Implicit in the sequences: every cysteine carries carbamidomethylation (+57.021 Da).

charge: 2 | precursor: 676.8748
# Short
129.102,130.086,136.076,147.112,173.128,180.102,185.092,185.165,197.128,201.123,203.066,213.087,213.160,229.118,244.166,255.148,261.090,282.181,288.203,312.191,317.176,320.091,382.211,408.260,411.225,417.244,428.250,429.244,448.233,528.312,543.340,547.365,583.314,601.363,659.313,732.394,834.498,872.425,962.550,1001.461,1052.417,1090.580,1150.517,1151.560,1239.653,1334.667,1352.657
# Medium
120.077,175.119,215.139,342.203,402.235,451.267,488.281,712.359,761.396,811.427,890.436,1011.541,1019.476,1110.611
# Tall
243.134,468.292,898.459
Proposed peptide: IEVLSVEDPPVR (prob. 99%)
Modifications: none
Chemical formula: C60H101N15O20
Calculated monoisotopic mass: 1351.7347 Da
Precursor error: +0.2 ppm
Explained intensity: 66%
Bond coverage: 9 of 11
What each peak is: 173.128 int(LS-28), 175.119 y1, 185.092 int(DP-28), 185.165 int(VL-28), 197.128 int(PV), 201.123 int(LS), 213.087 int(DP), 213.160 int(VL), 215.139 a2, 229.118 int(EV), 243.134 b2, 342.203 b3, 451.267 y4-17, 468.292 y4, 583.314 y5, 712.359 y6, 811.427 y7, 898.459 y8, 1011.541 y9, 1110.611 y10, 1239.653 y11

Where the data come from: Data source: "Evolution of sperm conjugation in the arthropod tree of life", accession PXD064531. Conditions of this sample: organism: Cuerna striata; material: spermatostyles (pooled from several males); extract: SDS-PAGE gel slice, in-gel tryptic digest; fraction: gel slice 4. Peptides were produced with trypsin as the protease. The instrument used was Orbitrap Fusion Lumos.